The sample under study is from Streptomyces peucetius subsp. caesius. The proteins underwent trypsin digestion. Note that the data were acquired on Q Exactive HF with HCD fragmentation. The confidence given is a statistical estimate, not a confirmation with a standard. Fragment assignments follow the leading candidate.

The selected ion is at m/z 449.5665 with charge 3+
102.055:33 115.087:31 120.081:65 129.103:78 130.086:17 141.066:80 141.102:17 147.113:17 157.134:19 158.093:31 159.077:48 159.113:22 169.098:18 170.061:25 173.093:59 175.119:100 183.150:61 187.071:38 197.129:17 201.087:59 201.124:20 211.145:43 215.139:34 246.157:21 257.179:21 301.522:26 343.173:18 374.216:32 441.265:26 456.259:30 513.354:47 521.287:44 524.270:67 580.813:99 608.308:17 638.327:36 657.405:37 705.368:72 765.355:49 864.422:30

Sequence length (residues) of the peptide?
The peptide is 12 residues long.

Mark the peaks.
175.119 y1; 580.813 y10++; 705.368 y6; 524.270 y9++; 120.081 imm. F; 159.077 a2; 521.287 y4; 187.071 b2; 638.327 y11++; 374.216 y3; 158.093 y1-NH3; 456.259 int(DLAR); 246.157 y2; 343.173 int(ARD)

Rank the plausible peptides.
* ADLARDPSFQAR: confident, 99%

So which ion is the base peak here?
m/z 175.119 is identified as y1, representing the last residue (R), charge 1+.

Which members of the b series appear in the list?
b2.

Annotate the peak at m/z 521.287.
The peak at m/z 521.287 comes from y4, that is, the last 4 residues (FQAR), charge 1+.

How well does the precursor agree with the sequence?
Expected m/z 449.5652; deviation +2.8 ppm.